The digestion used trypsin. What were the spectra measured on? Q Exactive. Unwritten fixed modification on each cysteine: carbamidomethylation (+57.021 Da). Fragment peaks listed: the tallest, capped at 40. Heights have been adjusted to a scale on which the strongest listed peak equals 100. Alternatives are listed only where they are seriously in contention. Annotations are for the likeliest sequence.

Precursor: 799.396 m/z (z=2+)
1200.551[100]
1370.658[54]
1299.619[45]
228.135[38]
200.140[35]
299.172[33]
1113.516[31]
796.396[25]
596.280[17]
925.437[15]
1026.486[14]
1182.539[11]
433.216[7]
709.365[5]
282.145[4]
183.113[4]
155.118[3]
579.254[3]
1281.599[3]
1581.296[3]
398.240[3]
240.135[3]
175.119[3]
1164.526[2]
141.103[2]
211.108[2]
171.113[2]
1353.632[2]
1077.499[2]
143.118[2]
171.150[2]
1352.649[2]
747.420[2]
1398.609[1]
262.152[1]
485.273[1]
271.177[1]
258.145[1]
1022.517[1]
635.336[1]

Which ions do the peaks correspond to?
y1: 175.119
y2: 262.152
y4: 433.216
y5: 596.280
y6: 709.365
y7: 796.396
y8: 925.437
y9: 1026.486
y10: 1113.516
y11: 1200.551
y12: 1299.619
y13: 1370.658
b2: 228.135
b3: 299.172
b4: 398.240
b5: 485.273
y5-NH3: 579.254
y11-H2O: 1182.539
y12-H2O: 1281.599
y13-H2O: 1352.649
y13-NH3: 1353.632
b2-NH3: 211.108
b3-NH3: 282.145
a2: 200.140
a3: 271.177
int AV-CO: 143.118
int AV: 171.113
int AVS-H2O: 240.135
int AVS: 258.145

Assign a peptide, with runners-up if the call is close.
NIAVSSTESIYGNSR
How sure: confident

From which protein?
Dipeptidase (FUT82_00965, A0A0B7H1H7, Treponema phagedenis), residues 102 to 116.

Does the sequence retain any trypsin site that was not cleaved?
Zero.

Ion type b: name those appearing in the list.
b2, b3, b4 and b5.